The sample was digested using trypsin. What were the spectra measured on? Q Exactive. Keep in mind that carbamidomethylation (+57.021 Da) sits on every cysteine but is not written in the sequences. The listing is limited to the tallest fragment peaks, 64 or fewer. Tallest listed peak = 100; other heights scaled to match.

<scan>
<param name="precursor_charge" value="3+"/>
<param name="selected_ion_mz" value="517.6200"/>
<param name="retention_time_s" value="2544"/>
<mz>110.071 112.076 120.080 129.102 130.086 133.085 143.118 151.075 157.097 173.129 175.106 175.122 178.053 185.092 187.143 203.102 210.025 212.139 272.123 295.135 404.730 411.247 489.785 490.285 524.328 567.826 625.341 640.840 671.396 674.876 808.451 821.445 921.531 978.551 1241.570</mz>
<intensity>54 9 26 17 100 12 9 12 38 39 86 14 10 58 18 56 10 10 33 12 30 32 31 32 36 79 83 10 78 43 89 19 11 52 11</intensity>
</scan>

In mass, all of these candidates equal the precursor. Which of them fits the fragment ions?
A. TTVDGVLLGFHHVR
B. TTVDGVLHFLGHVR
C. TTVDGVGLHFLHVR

C = TTVDGVGLHFLHVR.

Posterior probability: 0.99
Fragment annotation:
808.451 y6
175.106 a2
625.341 y11++
567.826 y10++
671.396 y5
185.092 b2-H2O
203.102 b2
110.071 immonium H
978.551 y8
674.876 y12++
157.097 GV internal
524.328 y4
272.123 VDG internal
411.247 y3
490.285 y8++ M+1
489.785 y8++
404.730 y6++
120.080 immonium F
129.102 GV-CO internal
175.122 y1
921.531 y7